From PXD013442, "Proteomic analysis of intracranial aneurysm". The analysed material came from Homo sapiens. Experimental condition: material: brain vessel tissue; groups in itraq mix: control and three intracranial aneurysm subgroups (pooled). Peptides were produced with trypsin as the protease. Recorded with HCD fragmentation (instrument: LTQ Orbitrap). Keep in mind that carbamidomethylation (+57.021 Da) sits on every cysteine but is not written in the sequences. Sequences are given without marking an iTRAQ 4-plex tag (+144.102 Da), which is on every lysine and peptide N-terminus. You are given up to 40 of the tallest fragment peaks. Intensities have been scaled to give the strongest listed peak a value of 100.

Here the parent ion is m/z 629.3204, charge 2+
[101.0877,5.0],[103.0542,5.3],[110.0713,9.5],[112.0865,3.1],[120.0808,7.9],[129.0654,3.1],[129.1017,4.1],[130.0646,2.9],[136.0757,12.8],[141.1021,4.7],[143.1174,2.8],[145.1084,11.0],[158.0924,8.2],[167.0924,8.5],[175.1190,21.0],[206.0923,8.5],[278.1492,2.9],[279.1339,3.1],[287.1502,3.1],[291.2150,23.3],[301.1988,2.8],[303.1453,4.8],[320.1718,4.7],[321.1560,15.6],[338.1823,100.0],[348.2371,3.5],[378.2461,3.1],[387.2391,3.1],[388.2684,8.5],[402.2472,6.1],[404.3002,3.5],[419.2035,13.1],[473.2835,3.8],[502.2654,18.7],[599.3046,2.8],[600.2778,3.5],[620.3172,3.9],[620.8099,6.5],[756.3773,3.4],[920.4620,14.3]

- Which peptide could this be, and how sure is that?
  1) LEDFRDYR: 0.95

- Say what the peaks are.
  175.1190 -> y1+; 338.1823 -> y2+; 756.3773 -> y5+; 387.2391 -> b2+; 502.2654 -> b3+; 920.4620 -> b6+; 158.0924 -> y1-NH3+; 320.1718 -> y2-H2O+; 321.1560 -> y2-NH3+; 620.3172 -> p-H2O++; 620.8099 -> p-NH3++; 419.2035 -> int(DFR); 112.0865 -> imm(R-NH3); 120.0808 -> imm(F); 136.0757 -> imm(Y); 145.1084 -> intact tag

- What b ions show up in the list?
  b2, b3 and b6.

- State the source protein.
  Alpha-actinin-1 (ACTN1, P12814), residues 313 to 320 (not unique: other genes encoding it, 3).